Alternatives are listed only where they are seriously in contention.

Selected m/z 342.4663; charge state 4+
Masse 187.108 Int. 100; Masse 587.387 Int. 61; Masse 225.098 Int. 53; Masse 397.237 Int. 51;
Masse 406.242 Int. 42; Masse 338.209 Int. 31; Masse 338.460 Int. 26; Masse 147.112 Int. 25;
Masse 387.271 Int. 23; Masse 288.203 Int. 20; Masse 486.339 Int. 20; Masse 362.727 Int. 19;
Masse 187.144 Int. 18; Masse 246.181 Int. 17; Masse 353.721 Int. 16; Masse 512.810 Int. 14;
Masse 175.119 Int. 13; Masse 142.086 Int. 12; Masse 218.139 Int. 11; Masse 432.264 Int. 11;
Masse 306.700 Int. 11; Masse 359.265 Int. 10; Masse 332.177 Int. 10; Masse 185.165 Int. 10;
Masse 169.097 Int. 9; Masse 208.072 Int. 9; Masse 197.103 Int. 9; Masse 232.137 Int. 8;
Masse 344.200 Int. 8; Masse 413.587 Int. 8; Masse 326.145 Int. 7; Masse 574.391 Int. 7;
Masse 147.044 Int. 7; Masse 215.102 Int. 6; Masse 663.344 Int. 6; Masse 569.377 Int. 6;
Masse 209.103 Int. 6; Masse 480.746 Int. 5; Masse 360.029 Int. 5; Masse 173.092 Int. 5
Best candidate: KTIHAELSKLVK
Posterior probability: 99%
Modified residues: none; Precursor error: +1.2 ppm; Species: Homo sapiens; Order not fixed by the main ion series: T2-I3, H4-L7, S8-K9
Annotated peaks: 147.112 y1, 232.137 b4-NH3²⁺, 246.181 y2, 332.177 b6-NH3²⁺, 338.209 p-NH3⁴⁺, 338.460 p-NH3⁴⁺ isotope, 359.265 y3, 413.587 y11³⁺, 512.810 y9²⁺, 574.391 y5, 663.344 b6-NH3

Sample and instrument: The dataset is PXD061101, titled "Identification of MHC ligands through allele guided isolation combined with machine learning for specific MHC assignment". Organism: Homo sapiens. The study tests how the acetonitrile concentration used to elute MHC class I ligands from C18 cartridges changes which ligands are recovered, including modified peptides and allele-specific ligands. Immunoprecipitated MHC eluates from one cell line lysate were split and eluted with 5%, 20%, 35%, 50% acetonitrile or a sequential mix. The data also support a new MHC class I ligand prediction algorithm. Sample preparation did not include digestion with a protease. The spectra come from Q Exactive, and fragmentation was by HCD.